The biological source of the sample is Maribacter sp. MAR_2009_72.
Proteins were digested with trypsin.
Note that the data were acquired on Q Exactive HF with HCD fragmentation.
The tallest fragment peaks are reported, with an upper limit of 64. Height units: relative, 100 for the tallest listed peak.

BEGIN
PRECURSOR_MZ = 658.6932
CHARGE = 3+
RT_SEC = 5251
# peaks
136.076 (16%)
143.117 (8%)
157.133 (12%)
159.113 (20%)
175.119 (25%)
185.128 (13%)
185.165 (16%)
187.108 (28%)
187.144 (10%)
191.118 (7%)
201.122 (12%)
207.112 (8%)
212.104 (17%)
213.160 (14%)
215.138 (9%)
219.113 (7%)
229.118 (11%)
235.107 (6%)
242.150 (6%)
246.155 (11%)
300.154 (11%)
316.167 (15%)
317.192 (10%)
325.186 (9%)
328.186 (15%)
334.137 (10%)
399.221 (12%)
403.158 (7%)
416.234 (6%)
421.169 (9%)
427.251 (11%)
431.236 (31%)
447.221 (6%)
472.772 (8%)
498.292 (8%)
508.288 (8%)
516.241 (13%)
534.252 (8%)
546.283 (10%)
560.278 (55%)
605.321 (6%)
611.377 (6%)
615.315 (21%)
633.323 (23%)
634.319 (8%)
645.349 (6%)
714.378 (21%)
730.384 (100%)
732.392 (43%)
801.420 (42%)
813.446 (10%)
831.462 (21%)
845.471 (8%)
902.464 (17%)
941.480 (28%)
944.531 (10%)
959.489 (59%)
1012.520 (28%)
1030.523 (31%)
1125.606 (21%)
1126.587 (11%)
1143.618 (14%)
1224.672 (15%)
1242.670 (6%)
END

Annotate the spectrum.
{"y1 +R": 175.119, "y2 +A": 246.155, "y3 +A": 317.192, "y4 +N": 431.236, "y5 +E": 560.278, "y7 +AV": 730.384, "y8 +A": 801.420, "y9 +T": 902.464, "y10 +G": 959.489, "y11 +A": 1030.523, "y12 +L": 1143.618, "y13 +V": 1242.670, "b2 +VS": 187.108, "b6": 633.323, "b7 +V": 732.392, "b8 +V": 831.462, "b9 +L": 944.531, "y10-H2O": 941.480, "y11-H2O": 1012.520, "y12-H2O": 1125.606, "y12-NH3": 1126.587, "y13-H2O": 1224.672, "b3-H2O": 316.167, "b6-H2O": 615.315, "b7-H2O": 714.378, "b8-H2O": 813.446, "a2": 159.113, "int. LA-CO": 157.133, "int. LA": 185.128, "int. LV-CO": 185.165, "int. FA-CO": 191.118, "int. DL-CO": 201.122, "int. SF-CO": 207.112, "int. LV": 213.160, "int. FA": 219.113, "int. DL": 229.118, "int. SF": 235.107, "int. LAG": 242.150, "int. ADL": 300.154, "int. DLV": 328.186, "int. FAD": 334.137, "int. ADLV": 399.221, "int. SFAD": 421.169, "int. DLVV": 427.251, "int. FADL": 447.221}

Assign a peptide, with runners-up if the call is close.
#1 VSFADLVVLAGTAAVENAAR: 99%

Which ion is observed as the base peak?
Ion y7 is the peak at m/z 730.384: the last 7 residues (AVENAAR), charge 1+.

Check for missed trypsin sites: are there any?
Zero missed sites.